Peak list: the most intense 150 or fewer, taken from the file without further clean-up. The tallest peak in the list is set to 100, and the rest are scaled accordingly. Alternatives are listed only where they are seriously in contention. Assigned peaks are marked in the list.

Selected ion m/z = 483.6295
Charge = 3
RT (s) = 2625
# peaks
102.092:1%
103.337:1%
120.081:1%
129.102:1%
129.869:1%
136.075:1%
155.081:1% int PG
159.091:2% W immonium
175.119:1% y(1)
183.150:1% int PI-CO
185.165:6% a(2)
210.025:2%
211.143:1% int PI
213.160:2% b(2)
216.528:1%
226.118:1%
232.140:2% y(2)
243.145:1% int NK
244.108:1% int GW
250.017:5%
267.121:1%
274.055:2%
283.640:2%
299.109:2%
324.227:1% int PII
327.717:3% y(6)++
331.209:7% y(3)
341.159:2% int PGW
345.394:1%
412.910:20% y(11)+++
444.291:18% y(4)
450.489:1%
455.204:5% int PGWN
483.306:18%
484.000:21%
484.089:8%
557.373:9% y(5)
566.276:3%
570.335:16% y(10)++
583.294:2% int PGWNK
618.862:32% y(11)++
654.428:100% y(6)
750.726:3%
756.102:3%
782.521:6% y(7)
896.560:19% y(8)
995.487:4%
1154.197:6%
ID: LVPGWNKPIIVGR
Match confidence: 99%
Also possible: -
Chemical formula: C69H113N19O15; Theoretical neutral mass: 1447.8664 Da; Precursor mass error: +0.2 ppm; Matched intensity: 75%; Bonds covered: 10 of 12; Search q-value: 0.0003; Protein match: Isocitrate dehydrogenase [NADP] (icdA, A0AAI8ZJD1); Taxon: Clavibacter nebraskensis

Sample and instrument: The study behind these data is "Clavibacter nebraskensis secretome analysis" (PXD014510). The sample comes from Clavibacter nebraskensis NCPPB 2581. The sample: material: bacterial secretome; strain: DOAB232 (weakly aggressive); medium: tomato xylem sap (non-host). Enzymatic digestion was performed using trypsin. Mass spectrometer used: Q Exactive.